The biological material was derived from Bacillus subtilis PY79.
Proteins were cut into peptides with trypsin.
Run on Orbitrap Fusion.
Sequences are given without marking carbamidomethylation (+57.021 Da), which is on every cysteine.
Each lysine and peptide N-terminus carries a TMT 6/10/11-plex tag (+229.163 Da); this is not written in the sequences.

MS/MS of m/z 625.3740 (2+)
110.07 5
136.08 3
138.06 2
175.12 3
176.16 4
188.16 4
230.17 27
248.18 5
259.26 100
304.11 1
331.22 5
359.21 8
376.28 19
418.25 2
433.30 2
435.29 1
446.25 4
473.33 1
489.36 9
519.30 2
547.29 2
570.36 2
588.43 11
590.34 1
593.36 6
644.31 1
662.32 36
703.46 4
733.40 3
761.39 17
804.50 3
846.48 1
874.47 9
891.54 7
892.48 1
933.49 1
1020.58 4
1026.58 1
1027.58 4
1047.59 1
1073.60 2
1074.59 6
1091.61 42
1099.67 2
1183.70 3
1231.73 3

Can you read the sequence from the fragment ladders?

Since the precursor at m/z 625.3740 has charge 2+, its neutral mass is 1248.733 Da.

y ions in order from the C-terminus, measured from water plus a proton (19.018):
y1 376.28: +357.26 = K(+229.16)
y2 489.36: +113.08 = L/I
y3 588.43: +99.07 = V
y4 703.46: +115.03 = D
y5 804.50: +101.04 = T
y6 891.54: +87.04 = S
Remaining mass between the last y ion and MH+: 358.20 = E with the terminal +229.16

b series, read from the N-terminus, beginning at a proton (1.007):
b1 359.21: +358.20 = E with the terminal +229.16
b2 446.25: +87.04 = S
b3 547.29: +101.04 = T
b4 662.32: +115.03 = D
b5 761.39: +99.07 = V
b6 874.47: +113.08 = L/I
Final b -> MH+ less water: 357.26 = K(+229.16)

Spectrum assigned to ESTDVIK (calc. 1248.733 Da). The mass differences alone cannot distinguish L from I.

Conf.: high, 99%
Interpreted peaks: 230.17 [whole tag], 304.11 [STD internal], 331.22 [a1], 359.21 [b1], 376.28 [y1], 418.25 [a2], 446.25 [b2], 489.36 [y2], 519.30 [a3], 547.29 [b3], 588.43 [y3], 644.31 [b4-H2O], 662.32 [b4], 703.46 [y4], 733.40 [a5], 761.39 [b5], 804.50 [y5], 846.48 [a6], 874.47 [b6], 891.54 [y6]